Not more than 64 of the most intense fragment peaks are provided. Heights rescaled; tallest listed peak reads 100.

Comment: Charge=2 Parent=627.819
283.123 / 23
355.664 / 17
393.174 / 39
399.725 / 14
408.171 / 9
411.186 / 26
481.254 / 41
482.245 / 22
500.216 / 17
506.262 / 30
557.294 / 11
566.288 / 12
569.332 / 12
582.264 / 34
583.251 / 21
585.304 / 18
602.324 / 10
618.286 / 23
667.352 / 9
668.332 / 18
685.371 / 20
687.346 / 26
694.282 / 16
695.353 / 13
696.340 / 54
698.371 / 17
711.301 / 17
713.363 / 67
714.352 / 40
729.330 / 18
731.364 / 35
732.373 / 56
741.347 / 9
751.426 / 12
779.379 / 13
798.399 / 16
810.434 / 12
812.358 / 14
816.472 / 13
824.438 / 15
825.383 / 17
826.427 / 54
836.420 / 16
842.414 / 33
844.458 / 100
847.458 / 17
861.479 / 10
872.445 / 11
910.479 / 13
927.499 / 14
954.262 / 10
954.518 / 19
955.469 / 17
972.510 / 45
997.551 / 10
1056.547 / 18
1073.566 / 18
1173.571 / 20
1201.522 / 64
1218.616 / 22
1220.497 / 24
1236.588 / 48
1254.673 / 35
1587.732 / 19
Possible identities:
1. QEKMTILQTY: high
Monoisotopic mass: 1253.6326 Da
Intensity explained: 38%
Bonds covered: 6 of 9
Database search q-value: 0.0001
Neutral mass: 1253.623 Da
Order not fixed by the main ion series: Q1-E2, K3-T5
Fragment annotation: 283.12 y2 | 393.17 y3-H2O | 411.19 y3 | 500.22 b4-NH3 | 506.26 y4-H2O | 618.29 b5 | 713.36 b6-H2O | 714.35 b6-NH3 | 731.36 b6 | 826.43 b7-H2O | 844.46 b7 | 954.52 b8-H2O | 955.47 b8-NH3 | 972.51 b8 | 997.55 y8 | 1056.55 b9-NH3 | 1073.57 b9

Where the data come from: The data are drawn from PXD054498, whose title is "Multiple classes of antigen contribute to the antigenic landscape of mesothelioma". Biological source: Homo sapiens. Recorded for this sample: material: pleural effusion cells; clinical group: epithelioid malignant pleural mesothelioma; extract: HLA class I peptides (W6/32 immunoprecipitation). Protease digestion: not performed. Tandem mass spectra were obtained on Bruker Daltonics timsTOF series.